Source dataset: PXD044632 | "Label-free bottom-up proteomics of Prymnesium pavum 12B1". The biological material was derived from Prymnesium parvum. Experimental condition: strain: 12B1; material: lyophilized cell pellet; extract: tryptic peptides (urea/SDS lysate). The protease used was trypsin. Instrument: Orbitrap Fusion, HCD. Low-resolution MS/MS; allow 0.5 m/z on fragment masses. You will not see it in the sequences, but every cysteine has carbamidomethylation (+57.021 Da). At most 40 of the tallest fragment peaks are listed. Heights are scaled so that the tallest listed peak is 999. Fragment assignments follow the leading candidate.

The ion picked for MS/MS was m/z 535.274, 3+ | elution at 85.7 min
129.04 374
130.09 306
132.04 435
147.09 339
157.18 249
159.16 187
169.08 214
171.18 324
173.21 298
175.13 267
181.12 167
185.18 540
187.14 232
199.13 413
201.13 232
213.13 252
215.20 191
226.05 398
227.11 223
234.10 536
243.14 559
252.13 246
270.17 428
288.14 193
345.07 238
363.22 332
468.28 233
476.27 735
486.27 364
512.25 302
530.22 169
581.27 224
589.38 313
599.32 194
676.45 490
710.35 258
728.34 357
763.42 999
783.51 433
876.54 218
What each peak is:
147.09,y1 +K
234.10,y2 +S
363.22,y3 +E
476.27,y4 +I
589.38,y5 +I
676.45,y6 +S
763.42,y7 +S
876.54,y8 +L
243.14,b2 +NQ
512.25,b5 +PTA
599.32,b6 +S
728.34,b7 +E
129.04,y1-H2O
226.05,b2-NH3
581.27,b6-H2O
710.35,b7-H2O
215.20,a2
Best hit: NQPTASELSSIIESK
Probability: 99%
Modified residues: none; Calculated monoisotopic mass: 1602.8101 Da; Explained intensity: 51%; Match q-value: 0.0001; Measured neutral mass: 1602.800 Da; Order not fixed by the main ion series: N1-Q2, P3-A5